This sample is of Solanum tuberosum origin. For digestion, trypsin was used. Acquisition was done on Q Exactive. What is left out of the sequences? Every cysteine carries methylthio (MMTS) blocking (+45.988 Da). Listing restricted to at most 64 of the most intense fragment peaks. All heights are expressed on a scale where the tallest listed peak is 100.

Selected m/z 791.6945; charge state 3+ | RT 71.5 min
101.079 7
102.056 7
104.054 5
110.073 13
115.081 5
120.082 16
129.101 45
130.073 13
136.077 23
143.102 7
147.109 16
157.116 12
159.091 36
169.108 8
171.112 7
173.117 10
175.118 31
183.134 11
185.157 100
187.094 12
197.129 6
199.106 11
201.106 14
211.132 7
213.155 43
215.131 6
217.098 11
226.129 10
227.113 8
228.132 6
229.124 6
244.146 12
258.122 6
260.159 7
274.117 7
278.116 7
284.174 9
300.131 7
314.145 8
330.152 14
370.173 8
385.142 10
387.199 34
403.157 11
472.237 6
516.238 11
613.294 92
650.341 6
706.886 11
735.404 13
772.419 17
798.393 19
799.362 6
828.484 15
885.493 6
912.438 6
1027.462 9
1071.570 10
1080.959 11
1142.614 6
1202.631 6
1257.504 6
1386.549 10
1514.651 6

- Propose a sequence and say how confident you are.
  #1 IVADSEIMKEDDNNWPEPDR (99%)

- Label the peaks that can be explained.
  613.294 -> y(5) | 159.091 -> Imm-W | 387.199 -> y(3) | 175.118 -> y(1) | 516.238 -> y(4) | 1080.959 -> y(18)²⁺ | 1386.549 -> y(11) | 1027.462 -> y(8) | 370.173 -> y(3)-NH3 | 102.056 -> Imm-E | 1257.504 -> y(10) | 799.362 -> y(6) | 1514.651 -> y(12) | 104.054 -> Imm-M

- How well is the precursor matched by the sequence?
  The m/z calculates to 791.6936, so the error is +1.1 ppm.